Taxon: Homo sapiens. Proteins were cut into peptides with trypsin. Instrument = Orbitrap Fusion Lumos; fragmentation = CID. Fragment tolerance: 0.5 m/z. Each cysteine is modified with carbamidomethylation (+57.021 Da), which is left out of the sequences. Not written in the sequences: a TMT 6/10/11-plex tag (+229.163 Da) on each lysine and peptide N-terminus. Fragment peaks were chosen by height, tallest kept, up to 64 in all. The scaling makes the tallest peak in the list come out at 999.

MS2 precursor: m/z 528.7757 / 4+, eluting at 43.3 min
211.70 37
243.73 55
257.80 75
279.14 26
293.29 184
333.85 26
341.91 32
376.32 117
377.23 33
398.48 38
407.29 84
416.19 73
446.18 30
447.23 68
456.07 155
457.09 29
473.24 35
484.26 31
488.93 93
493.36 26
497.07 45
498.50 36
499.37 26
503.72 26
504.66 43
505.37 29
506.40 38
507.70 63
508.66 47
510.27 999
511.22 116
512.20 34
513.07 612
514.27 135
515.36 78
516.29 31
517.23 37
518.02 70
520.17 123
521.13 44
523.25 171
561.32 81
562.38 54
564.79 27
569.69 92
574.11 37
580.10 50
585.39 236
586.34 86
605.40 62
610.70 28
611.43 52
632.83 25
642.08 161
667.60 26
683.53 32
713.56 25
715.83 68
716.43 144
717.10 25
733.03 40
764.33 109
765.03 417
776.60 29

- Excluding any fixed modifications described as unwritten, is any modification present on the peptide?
  Yes, the following: oxidation on M1 and oxidation on M13.

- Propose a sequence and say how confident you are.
  M(+15.99)HAPPINMESVHM(+15.99)K (0.85); or M(+15.99)HAPPINM(+15.99)ESVHMK (0.15)

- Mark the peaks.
  293.29: b3 2+, 376.32: y1, 510.27: y11 3+, 523.25: y2, 569.69: b8 2+, 585.39: b3, 586.34: b3 iso1, 764.33: y11 2+

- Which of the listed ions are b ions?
  b3 and b8.

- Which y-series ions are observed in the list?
  y1, y2 and y11.

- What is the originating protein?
  Coatomer subunit delta (ARCN1, P48444), residues 264 to 277.